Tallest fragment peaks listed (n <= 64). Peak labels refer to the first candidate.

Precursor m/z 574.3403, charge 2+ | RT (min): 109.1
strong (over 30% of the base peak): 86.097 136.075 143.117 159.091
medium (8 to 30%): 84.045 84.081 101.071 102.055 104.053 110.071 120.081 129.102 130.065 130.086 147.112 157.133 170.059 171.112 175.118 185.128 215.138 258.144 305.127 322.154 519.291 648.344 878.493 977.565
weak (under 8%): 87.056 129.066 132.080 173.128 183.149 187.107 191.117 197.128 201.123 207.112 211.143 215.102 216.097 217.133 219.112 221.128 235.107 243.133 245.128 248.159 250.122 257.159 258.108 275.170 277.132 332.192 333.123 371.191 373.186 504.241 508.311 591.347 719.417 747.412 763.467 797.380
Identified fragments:
y1 147.112
y2 248.159
y4 508.311
y7 763.467
y8 878.493
y9 977.565
b2 171.112
y1-H2O 129.102
y1-NH3 130.086
a2 143.117
int. DAA 258.108
int. DAAI 371.191
immonium K-NH3 84.081
immonium L/I 86.097
immonium F 120.081
Interpretation: AVVDAAIFLTK 0.99
Mods: none
Theoretical neutral mass: 1146.6649 Da
Mass error: +1.0 ppm
Explained intensity: 42%
Species: Sparus aurata
Neutral mass: 1146.666 Da
Order not shown by the fragments: A1-V2, A5-I7, F8-L9

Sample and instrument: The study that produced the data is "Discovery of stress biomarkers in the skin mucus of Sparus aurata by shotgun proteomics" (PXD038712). The material is from Sparus aurata. Recorded for this sample: material: skin mucus; treatment: hypoxia. enzyme=trypsin. The experiment used Q Exactive as its mass spectrometer.